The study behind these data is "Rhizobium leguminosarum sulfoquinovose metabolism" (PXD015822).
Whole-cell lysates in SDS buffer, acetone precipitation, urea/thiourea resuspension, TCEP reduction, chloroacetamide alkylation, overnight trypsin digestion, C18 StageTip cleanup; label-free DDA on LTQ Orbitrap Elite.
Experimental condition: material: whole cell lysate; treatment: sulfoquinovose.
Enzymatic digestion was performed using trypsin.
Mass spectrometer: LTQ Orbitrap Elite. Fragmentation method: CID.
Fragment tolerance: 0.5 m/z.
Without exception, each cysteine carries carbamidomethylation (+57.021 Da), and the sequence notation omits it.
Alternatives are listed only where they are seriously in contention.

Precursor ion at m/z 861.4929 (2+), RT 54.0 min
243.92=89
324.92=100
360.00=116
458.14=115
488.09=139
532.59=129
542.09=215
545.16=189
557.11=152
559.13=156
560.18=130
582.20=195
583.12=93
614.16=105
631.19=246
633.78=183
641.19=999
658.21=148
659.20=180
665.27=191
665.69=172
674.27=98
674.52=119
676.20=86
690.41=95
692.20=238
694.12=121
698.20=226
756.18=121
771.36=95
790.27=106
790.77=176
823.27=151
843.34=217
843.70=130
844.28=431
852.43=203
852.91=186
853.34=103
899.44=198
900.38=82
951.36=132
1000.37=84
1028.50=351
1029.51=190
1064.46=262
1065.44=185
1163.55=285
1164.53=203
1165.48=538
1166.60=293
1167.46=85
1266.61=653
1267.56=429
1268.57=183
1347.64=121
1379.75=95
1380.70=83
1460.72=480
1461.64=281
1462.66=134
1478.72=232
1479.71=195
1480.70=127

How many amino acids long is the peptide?
Its length is 16 residues.

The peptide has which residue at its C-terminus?
That is lysine (K).

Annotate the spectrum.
[(458.14, "y4"), (557.11, "b6"), (559.13, "y5"), (633.78, "y11++"), (658.21, "y6"), (676.20, "b7-H2O"), (690.41, "y12++"), (771.36, "y7"), (823.27, "b8"), (852.43, "p-H2O++"), (899.44, "y8"), (900.38, "y8 isotope"), (951.36, "b9"), (1028.50, "y9"), (1029.51, "y9 isotope"), (1064.46, "b10"), (1065.44, "b10 isotope"), (1163.55, "b11"), (1164.53, "b11 isotope"), (1165.48, "y10"), (1166.60, "y10 isotope"), (1266.61, "y11"), (1267.56, "y11 isotope"), (1347.64, "b13-H2O"), (1379.75, "y12"), (1380.70, "y12 isotope"), (1460.72, "b14-H2O"), (1461.64, "b14-H2O isotope"), (1478.72, "b14"), (1479.71, "b14 isotope")]

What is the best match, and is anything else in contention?
AASLITHEQIVTTLPK
Conf.: 99%
Close rivals: -

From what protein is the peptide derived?
Large ribosomal subunit protein bL17 (rplQ, B5ZZ58, Rhizobium leguminosarum), residues 25 to 40 (not unique: other genes encoding it, 1).

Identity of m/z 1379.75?
Ion y12 is the peak at m/z 1379.75: the last 12 residues (ITHEQIVTTLPK), charge 1+.